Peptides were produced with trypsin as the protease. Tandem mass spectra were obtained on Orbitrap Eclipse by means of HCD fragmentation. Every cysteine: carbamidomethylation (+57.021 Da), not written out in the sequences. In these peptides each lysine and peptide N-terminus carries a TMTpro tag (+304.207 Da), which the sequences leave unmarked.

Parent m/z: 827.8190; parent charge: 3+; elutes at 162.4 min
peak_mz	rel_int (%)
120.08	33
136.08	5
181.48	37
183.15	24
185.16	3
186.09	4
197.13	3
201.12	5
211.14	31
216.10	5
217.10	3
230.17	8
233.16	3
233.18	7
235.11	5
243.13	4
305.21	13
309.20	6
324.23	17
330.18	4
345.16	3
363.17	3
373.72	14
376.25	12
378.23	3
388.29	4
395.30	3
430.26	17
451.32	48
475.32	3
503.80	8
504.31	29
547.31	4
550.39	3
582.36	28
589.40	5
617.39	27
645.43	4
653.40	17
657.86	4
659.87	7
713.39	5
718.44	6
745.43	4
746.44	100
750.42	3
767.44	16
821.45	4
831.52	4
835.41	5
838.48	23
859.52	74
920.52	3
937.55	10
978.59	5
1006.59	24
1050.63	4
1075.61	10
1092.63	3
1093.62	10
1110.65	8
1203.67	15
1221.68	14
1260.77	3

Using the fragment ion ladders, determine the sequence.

The 3+ precursor at m/z 827.8190 corresponds to a neutral mass of 2480.435 Da.

The y ions, taken from the C-terminus, build up from water plus a proton (19.018):
y1 451.32: +432.30 = K(+304.21)
y2 582.36: +131.04 = M
y3 653.40: +71.04 = A
y4 767.44: +114.04 = N
y5 838.48: +71.04 = A
y6 937.55: +99.07 = V
y7 1050.63: +113.08 = L/I
y9 1260.77: +210.14 = a mass that would fit L/I + P
From: last y ion; to: whole peptide (MH+); difference: 1220.67 = a gap, not read here

Stepping through the b ions from the N-terminus, beginning from a proton (1.007):
b1 376.25: +375.24 = A with the terminal +304.21
b2 504.31: +128.06 = Q
b3 617.39: +113.08 = L/I
b4 746.44: +129.05 = E
b5 859.52: +113.08 = L/I
b6 1006.59: +147.07 = F
b7 1093.62: +87.03 = S
b8 1221.68: +128.06 = Q

The steps fix AQLELFSQ[gap 210.14]LVANAMK, where a mass stands for residues that they leave open. Read L as L or I.

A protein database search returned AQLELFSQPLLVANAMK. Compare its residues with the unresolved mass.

PL accounts for the 210.14 gap (calc. 210.137).
The whole peptide comes to 2480.432 Da, against 2480.435 measured.

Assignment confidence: firm
Peak annotations:
451.32,y1
582.36,y2
653.40,y3
767.44,y4
838.48,y5
937.55,y6
1050.63,y7
1260.77,y9
376.25,b1
504.31,b2
617.39,b3
746.44,b4
859.52,b5
1006.59,b6
1093.62,b7
1221.68,b8
750.42,y4-NH3
821.45,y5-NH3
920.52,y6-NH3
1075.61,b7-H2O
1203.67,b8-H2O
589.40,a3
718.44,a4
831.52,a5
978.59,a6
183.15,int PL-CO
186.09,int AN
211.14,int PL
216.10,int SQ
217.10,int FS-H2O
235.11,int FS
243.13,int LE
324.23,int PLL
345.16,int FSQ-H2O
363.17,int FSQ
120.08,F immonium
305.21,whole tag